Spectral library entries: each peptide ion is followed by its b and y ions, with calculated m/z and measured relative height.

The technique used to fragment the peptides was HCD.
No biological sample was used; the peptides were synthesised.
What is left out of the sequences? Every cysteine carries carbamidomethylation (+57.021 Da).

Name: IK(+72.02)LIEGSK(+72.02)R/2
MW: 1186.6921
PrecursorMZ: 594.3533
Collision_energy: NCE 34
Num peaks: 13
175.1190 20 y1
314.2074 49 b2
375.2350 2 y2
427.2915 19 b3
462.2671 2 y3
519.2885 21 y4
537.8113 2 y8++
540.3755 1 b4
648.3311 35 y5
761.4152 50 y6
813.4716 1 b7
874.4993 100 y7
1074.6154 15 y8

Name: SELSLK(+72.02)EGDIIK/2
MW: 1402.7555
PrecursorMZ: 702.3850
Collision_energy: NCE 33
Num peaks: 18
147.1128 27 y1
217.0819 100 b2
260.1969 17 y2
330.1660 35 b3
373.2809 12 y3
417.1980 9 b4
437.7477 6 y7++
488.3079 6 y4
494.2897 8 y8++
530.2820 6 b5
545.3293 26 y5
594.3477 3 y10++
674.3719 46 y6
874.4880 68 y7
987.5721 35 y8
1031.4891 4 b9
1074.6041 82 y9
1187.6882 22 y10

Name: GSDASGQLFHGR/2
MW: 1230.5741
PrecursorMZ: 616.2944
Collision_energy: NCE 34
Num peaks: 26
145.0608 10 b2
175.1190 11 y1
232.1404 42 y2
260.0877 45 b3
331.1248 13 b4
369.1993 46 y3
379.2088 2 y6++
407.7196 9 y7++
418.1569 9 b5
451.2356 15 y8++
475.1783 2 b6
486.7541 11 y9++
516.2678 57 y4
544.2676 9 y10++
587.7836 4 y11++
603.2369 3 b7
629.3518 48 y5
716.3210 2 b8
757.4104 19 y6
814.4318 83 y7
863.3893 1 b9
901.4639 100 y8
972.5010 24 y9
1000.4483 5 b10
1057.4697 1 b11
1087.5280 14 y10

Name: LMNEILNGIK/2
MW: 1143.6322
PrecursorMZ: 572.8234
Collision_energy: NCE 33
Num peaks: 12
147.1128 38 y1
245.1318 20 b2
260.1969 3 y2
317.2183 14 y3
359.1747 6 b3
431.2613 23 y4
488.2173 6 b4
544.3453 42 y5
657.4294 31 y6
786.4720 23 y7
900.5149 100 y8
1031.5554 26 y9

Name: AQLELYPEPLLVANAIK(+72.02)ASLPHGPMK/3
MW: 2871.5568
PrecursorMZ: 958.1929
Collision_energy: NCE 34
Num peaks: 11
147.1128 20 y1
200.1030 100 b2
313.1870 44 b3
432.2275 31 y4
666.3392 79 y6
866.4553 26 y8
916.5268 32 y17++
937.4924 30 y9
1137.6085 24 y10
1506.8097 34 y14
1605.8782 23 y15

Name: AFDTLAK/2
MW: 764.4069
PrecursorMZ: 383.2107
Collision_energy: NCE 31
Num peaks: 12
147.1128 21 y1
218.1499 26 y2
219.1128 16 b2
331.2340 9 y3
334.1397 7 b3
347.6921 9 y6++
432.2816 21 y4
435.1874 4 b4
547.3086 100 y5
548.2715 1 b5
619.3086 1 b6
694.3770 27 y6